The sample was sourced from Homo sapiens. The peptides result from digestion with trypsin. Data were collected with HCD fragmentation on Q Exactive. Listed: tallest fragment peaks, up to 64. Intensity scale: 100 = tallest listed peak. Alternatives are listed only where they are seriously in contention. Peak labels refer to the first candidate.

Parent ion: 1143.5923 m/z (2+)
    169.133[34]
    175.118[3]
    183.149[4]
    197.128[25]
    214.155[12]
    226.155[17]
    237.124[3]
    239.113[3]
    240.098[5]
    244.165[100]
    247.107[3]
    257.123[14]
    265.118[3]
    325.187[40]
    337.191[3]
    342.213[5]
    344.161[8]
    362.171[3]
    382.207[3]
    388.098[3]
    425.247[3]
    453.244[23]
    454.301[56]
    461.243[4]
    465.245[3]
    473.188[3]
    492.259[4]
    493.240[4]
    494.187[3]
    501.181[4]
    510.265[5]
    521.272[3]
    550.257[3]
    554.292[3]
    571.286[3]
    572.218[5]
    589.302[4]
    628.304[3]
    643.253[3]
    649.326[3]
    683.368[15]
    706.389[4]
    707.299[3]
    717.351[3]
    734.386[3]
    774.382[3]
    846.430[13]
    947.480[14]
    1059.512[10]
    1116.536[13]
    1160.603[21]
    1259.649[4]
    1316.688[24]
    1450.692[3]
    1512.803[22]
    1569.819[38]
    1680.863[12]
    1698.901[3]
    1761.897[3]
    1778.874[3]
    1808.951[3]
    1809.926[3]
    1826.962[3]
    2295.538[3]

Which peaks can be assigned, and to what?
y2 244.165
y4 454.301
int. PVQ 325.187
y16 1569.819
int. PV-CO 169.133
int. PV 197.128
y13 1316.688
int. PVQQ 453.244
y15 1512.803
y11 1160.603
y2-H2O 226.155
y7 683.368
int. QQ 257.123
y9 947.480
y8 846.430
y17-NH3 1680.863
b3-H2O 344.161
int. PVQQG 510.265
b4 461.243
y12 1259.649
b5 589.302
b2 265.118
a2 237.124
b5-H2O 571.286
b3 362.171
b2-H2O 247.107
y18-NH3 1808.951
b6 717.351
int. QGPV 382.207
b7 774.382

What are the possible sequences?
YTPVQQGPVGVNVTYGGDPIPK
Confidence in the match: near certain, 99%

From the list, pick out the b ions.
b2, b3, b4, b5, b6 and b7.

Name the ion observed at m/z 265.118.
The annotation at m/z 265.118 is b2, which stands for the first 2 residues (YT), charge 1+.

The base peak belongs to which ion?
m/z 244.165 = y2; the last 2 residues (PK), charge 1+.